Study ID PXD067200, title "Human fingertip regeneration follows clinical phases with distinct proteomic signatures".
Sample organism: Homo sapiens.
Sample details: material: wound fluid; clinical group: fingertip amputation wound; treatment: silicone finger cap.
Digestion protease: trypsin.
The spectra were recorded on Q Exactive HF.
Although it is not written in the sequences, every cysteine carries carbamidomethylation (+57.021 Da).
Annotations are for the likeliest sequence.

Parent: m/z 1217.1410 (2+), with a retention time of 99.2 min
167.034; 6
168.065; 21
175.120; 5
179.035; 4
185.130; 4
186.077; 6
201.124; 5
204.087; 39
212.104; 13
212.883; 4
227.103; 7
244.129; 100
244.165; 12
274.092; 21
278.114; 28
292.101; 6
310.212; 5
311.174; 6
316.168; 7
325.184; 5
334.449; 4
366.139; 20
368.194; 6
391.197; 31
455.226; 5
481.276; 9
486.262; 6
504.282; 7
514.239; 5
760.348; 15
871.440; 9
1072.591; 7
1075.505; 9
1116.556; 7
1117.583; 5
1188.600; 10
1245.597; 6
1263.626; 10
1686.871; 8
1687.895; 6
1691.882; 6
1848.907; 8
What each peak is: 185.130 AL internal, 227.103 y2-17, 244.129 y2, 278.114 b2, 316.168 PFA internal, 391.197 b3, 504.282 b4, 760.348 PEKEEF internal, 1116.556 b9, 1263.626 b10, 1686.871 y15-17, 1691.882 b14
Match: YNILPEKEEFPFALGVQTLPQ
Estimated probability: 90%
Next best: none
Mods: none | Molecular formula: C115H173N25O33 | Mass error: +1.9 ppm | Backbone bonds with an ion: 7 of 20 | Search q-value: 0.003 | From protein: Alpha-2-macroglobulin (A2M, P01023) | Taxon: Homo sapiens | Precursor neutral mass: 2432.267 Da | Specificity: one end was not made by the enzyme | Stretches of unproven order: Y1-N2, P5-E9, P11-L14, G15-L19, P20-Q21